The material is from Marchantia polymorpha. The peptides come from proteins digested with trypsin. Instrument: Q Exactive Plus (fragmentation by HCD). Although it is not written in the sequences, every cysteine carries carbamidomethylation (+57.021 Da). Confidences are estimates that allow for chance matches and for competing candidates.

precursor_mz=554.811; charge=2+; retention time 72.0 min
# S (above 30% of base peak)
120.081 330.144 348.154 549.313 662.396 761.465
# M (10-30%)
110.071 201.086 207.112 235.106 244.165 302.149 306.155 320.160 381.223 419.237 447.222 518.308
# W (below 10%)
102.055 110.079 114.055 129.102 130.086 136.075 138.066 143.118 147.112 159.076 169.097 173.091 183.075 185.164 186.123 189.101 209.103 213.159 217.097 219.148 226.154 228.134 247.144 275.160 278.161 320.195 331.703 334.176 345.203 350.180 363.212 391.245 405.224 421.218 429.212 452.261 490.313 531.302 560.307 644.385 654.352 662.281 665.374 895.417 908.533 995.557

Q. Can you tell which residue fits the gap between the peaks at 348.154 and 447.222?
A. The gap equals 99.068 and corresponds to valine (V), which has a residue mass of 99.068.

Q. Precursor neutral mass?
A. 1107.607 Da, calculated as (m/z − 1.00728) × 2.

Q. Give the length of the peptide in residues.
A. The peptide has 10 residues.

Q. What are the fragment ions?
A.
- imm(H), 110.071
- b1, 114.055
- imm(F), 120.081
- y1-H2O, 129.102
- y1-NH3, 130.086
- y1, 147.112
- internal-PA, 169.097
- a2, 173.091
- b2-H2O, 183.075
- internal-VL-CO, 185.164
- b2, 201.086
- internal-SF-CO, 207.112
- internal-AH, 209.103
- internal-VL, 213.159
- internal-SF-H2O, 217.097
- internal-FV-CO, 219.148
- y2-H2O, 226.154
- internal-SF, 235.106
- y2, 244.165
- internal-FV, 247.144
- y5++, 275.160
- internal-PAH, 306.155
- a3, 320.160
- b3-H2O, 330.144
- y6++, 331.703
- internal-SFV, 334.176
- b3, 348.154
- y3-H2O, 363.212
- y3, 381.223
- internal-LPAH, 419.237
- b4-H2O, 429.212
- b4, 447.222
- y4, 452.261
- y5, 549.313
- b5, 560.307
- y6, 662.396
- y7, 761.465
- y8, 908.533
- y9, 995.557

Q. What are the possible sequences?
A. [+42.0106]-ASFVLPAHPK
P(correct): 0.99

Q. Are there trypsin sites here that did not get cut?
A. No missed sites.